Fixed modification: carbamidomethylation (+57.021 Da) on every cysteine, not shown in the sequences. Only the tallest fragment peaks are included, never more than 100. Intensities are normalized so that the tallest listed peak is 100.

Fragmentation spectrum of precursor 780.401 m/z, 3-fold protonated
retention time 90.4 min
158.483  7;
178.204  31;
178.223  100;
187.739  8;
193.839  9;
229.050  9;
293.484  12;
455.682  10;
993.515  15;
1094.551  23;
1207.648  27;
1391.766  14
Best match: IAFTDADDVAILTYVK[+114.0429]ENAR
Probability: 60%
Alternatives: none
Observed mass: 2338.181 Da
Peaks accounted for:
993.515: y7
1094.551: y8
1207.648: y9
1391.766: y11

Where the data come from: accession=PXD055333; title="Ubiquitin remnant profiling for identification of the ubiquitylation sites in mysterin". The analysed material came from Homo sapiens. Conditions of this sample: strain: HEK293T; material: cells; genotype: mysterin RING finger and RZ finger mutant (H4014N/H4509A) overexpression; extract: K-ε-GG ubiquitin remnant peptide enrichment. The peptides come from proteins digested with trypsin. The measurements used Orbitrap Fusion Lumos as the mass spectrometer and HCD for fragmentation.